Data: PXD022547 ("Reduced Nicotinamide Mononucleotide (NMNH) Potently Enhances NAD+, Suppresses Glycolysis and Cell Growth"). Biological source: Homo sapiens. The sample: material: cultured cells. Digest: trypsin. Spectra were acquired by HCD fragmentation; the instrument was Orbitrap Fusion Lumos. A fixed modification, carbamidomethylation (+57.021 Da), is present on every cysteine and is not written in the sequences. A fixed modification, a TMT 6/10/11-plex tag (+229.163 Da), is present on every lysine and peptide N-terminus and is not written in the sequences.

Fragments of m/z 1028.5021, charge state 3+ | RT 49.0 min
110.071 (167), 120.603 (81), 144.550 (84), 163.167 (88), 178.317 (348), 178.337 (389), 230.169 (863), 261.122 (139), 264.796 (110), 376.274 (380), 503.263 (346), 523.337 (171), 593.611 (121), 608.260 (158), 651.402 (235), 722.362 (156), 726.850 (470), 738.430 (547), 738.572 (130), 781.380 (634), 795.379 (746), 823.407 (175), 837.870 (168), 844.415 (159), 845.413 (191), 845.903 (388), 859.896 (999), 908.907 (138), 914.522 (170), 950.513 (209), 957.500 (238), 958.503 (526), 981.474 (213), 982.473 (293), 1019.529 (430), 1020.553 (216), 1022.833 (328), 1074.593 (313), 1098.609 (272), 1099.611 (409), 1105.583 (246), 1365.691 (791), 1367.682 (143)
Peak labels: {"110.071": "imm H", "230.169": "intact tag", "261.122": "PY internal", "376.274": "y1", "503.263": "b3", "523.337": "y2", "651.402": "y4", "726.850": "b9++", "738.430": "y5", "795.379": "b10++", "859.896": "b11++", "958.503": "y7", "1020.553": "b5", "1022.833": "parent-NH3+++", "1105.583": "y8", "1365.691": "y10"}
Likeliest peptide: GTDKCACSNHEPYFGYSGAFK
P(correct): 99%
Also possible: -
Modified residues: only the fixed ones
Molecular formula: C128[13C]12H206N31[15N]3O40S2
Theoretical neutral mass: 3082.4886 Da
Matched intensity: 54%
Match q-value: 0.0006
From protein: Serotransferrin (TF, Q29443)
Protein positions: 196-216
Measured neutral mass: 3082.484 Da